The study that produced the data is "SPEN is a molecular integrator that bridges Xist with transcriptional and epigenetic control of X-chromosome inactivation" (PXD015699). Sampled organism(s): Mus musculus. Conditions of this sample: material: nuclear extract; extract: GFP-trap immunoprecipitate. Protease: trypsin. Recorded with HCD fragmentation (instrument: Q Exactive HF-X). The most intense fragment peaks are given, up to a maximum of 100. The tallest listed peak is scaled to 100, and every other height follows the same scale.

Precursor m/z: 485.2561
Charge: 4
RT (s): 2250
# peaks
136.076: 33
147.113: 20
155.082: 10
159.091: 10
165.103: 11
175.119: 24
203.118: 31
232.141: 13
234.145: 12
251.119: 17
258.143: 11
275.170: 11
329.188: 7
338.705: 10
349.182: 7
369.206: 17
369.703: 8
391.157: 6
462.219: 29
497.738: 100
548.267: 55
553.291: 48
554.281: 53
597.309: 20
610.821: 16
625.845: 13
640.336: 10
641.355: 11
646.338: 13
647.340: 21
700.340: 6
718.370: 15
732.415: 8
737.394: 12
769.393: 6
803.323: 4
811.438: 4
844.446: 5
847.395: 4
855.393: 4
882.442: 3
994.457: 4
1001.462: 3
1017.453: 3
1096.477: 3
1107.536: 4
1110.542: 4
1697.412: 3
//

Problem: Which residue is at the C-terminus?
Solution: K = lysine.

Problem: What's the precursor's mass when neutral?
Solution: Result 1936.995 Da; calc: (m/z − 1.00728) × 4.

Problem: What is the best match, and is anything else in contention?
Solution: TQVRDHGEALLAVGSEQK
Confidence in the match: 0.99
Competing matches: nothing close

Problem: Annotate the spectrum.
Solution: {"y1": 147.113, "y2-17": 258.143, "y2": 275.170, "b3": 329.188, "b8^2": 462.219, "b9^2": 497.738, "y5": 548.267, "b10^2": 554.281, "b11^2": 610.821, "b12^2": 646.338, "y6": 647.340, "y7": 718.370, "b9": 994.457, "b10": 1107.536}

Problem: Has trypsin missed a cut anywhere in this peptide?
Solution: 1, namely after R4.